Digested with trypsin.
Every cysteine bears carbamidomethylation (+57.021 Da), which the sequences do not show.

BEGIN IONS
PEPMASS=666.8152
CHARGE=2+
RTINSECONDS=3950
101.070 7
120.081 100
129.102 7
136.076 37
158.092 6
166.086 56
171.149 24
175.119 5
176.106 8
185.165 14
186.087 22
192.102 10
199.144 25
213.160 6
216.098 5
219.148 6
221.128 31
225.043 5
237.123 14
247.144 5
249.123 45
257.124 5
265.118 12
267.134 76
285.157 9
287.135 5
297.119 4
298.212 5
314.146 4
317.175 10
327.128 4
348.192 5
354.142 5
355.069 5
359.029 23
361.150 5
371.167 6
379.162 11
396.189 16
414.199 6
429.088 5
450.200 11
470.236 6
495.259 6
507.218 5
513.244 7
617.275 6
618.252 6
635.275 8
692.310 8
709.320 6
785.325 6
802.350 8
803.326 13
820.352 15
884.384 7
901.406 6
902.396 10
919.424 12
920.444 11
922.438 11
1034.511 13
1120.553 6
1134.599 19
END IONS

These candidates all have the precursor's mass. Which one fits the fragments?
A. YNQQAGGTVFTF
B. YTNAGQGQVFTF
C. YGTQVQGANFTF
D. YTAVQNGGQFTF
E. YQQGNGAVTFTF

B = YTNAGQGQVFTF. Match counts for b and y ions: 5 for A, 11 for B, 5 for C, 5 for D and 4 for E.

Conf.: 99%
What each peak is: immonium Q at 101.070, immonium F at 120.081, immonium Y at 136.076, int NA-CO at 158.092, y1 at 166.086, int NA at 186.087, int TN at 216.098, int VF-CO at 219.148, a2 at 237.123, int VF at 247.144, y2-H2O at 249.123, int AGQ at 257.124, b2 at 265.118, y2 at 267.134, int GQV at 285.157, int TNA at 287.135, int QGQ at 314.146, int VFT at 348.192, b3-H2O at 361.150, int NAGQ at 371.167, b3 at 379.162, y3-H2O at 396.189, y3 at 414.199, b4 at 450.200, y4-H2O at 495.259, b5 at 507.218, b6-H2O at 617.275, b6-NH3 at 618.252, b6 at 635.275, b7 at 692.310, b8-H2O at 802.350, b8-NH3 at 803.326, b8 at 820.352, b9-H2O at 901.406, b9-NH3 at 902.396, b9 at 919.424